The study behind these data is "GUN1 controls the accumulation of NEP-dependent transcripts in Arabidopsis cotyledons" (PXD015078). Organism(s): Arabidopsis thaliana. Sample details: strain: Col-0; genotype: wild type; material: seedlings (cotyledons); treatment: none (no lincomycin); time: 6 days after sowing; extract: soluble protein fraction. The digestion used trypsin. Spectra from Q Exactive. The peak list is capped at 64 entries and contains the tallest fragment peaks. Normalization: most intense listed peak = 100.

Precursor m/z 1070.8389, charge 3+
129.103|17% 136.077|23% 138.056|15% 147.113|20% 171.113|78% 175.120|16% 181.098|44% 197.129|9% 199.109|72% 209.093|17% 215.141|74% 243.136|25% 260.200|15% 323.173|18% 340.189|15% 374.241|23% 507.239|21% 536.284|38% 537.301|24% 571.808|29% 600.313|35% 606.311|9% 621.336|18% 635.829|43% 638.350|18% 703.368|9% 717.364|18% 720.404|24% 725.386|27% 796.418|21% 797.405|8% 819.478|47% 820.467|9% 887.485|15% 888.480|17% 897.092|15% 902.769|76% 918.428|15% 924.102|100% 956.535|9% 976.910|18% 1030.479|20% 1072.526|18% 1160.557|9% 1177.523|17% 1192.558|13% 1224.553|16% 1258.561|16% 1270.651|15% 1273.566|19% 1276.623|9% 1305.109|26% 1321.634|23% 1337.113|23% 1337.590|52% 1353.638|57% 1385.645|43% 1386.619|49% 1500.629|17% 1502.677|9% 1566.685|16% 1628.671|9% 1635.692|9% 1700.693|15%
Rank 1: ELPTPPQGAGLVVHDAGAYC[Carbamidomethyl]M[Oxidation]SM[Oxidation]ASTYNLK
Conf.: very strong, 99%
Chemical formula: C138H216N36O46S3 | Calculated monoisotopic mass: 3209.4832 Da | Precursor mass error: +3.6 ppm | Share of listed intensity explained: 40% | Bond coverage: 16 of 29 | Order not fixed by the main ion series: E1-L2, P6-Q7, G8-A16, G17-A18, Y19-C20, S22-M23
Fragment matches:
147.113: y(1) +K
260.200: y(2) +L
374.241: y(3) +N
537.301: y(4) +Y
638.350: y(5) +T
725.386: y(6) +S
796.418: y(7) +A
1030.479: y(9) +SM[Oxidation]
1177.523: y(10) +M[Oxidation]
1500.629: y(12) +YC[Carbamidomethyl]
1628.671: y(14) +GA
1224.553: y(23)^2
1337.113: y(25)^2 +PQ
1385.645: y(26)^2 +P
243.136: b(2) +EL
340.189: b(3) +P
1337.590: b(26)^2
129.103: y(1)-18
621.336: y(5)-17
507.239: y(9)-17^2
1192.558: y(23)-64^2
1305.109: y(25)-64^2
1353.638: y(26)-64^2
215.141: a(2)
323.173: PPQ internal
136.077: imm. Y